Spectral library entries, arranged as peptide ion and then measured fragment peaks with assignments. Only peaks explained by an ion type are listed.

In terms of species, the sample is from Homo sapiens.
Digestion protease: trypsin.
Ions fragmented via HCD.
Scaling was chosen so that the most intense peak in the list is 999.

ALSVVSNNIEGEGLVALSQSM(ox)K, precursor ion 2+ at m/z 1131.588
129.102=147 y1-H2O
147.113=125 y1
157.134=232 a2
159.113=185 int(SV-CO)
171.113=84 int(GL)
185.129=466 b2
187.108=244 int(SV)
202.082=125 int(SN)
216.098=82 int(SQ)
254.150=972 b3-H2O
268.168=112 int(SVV-H2O)
272.160=468 b3
286.176=199 int(SVV)
294.149=182 y2
316.125=118 int(SNN)
317.182=182 y3-CH4SO
343.233=129 a4
353.218=999 b4-H2O
371.229=314 b4
381.180=363 y3
415.194=73 int(VSNN)
429.210=139 int(SNNI)
442.302=77 a5
445.241=100 y4-CH4SO
452.287=93 b5-H2O
470.299=92 b5
492.219=73 y4-NH3
509.237=132 y4
532.273=645 y5-CH4SO
596.271=750 y5
645.358=304 y6-CH4SO
709.358=304 y6
716.395=657 y7-CH4SO
780.393=622 y7
815.467=183 y8-CH4SO
879.466=159 y8
985.571=272 y10-CH4SO
1049.570=170 y10
1171.631=237 y12-CH4SO
1235.627=226 y12
1300.677=233 y13-CH4SO
1364.673=141 y13
1413.753=95 y14-CH4SO
1728.880=79 y17-CH4SO
How sure: 0.99

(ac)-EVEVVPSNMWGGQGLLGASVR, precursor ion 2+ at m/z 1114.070
159.092=34 immonium W
175.119=106 y1
201.123=137 int(VE-CO)
211.108=35 int(VE-H2O)
229.118=336 int(VE)
253.118=47 b2-H2O
271.129=53 b2
299.134=49 int(PSN)
328.186=520 int(VEV)
361.218=68 y3
382.160=171 b3-H2O
427.255=105 int(VEVV)
430.175=56 int(PSNM)
481.229=148 b4-H2O
489.279=164 y5
580.297=79 b5-H2O
602.364=98 y6
772.465=101 y8
806.897=61 y16-NH3 2+
815.411=391 y16 2+
864.943=81 y17 2+
865.444=105 y17 2+ M+1
957.558=90 y10
1014.569=277 y11
1028.538=64 y20 2+
1029.035=113 y20 2+ M+1
1105.064=122 prec-H2O 2+
1200.644=191 y12
1331.694=81 y13
1445.729=35 y14
1532.766=48 y15
1612.796=58 y16-NH3
1629.819=888 y16
1630.819=999 y16 M+1
1728.883=98 y17
1729.890=114 y17 M+1
1738.854=33 b16
1827.929=46 y18
1957.029=60 y19
2056.078=166 y20
2057.071=287 y20 M+1
How sure: 0.90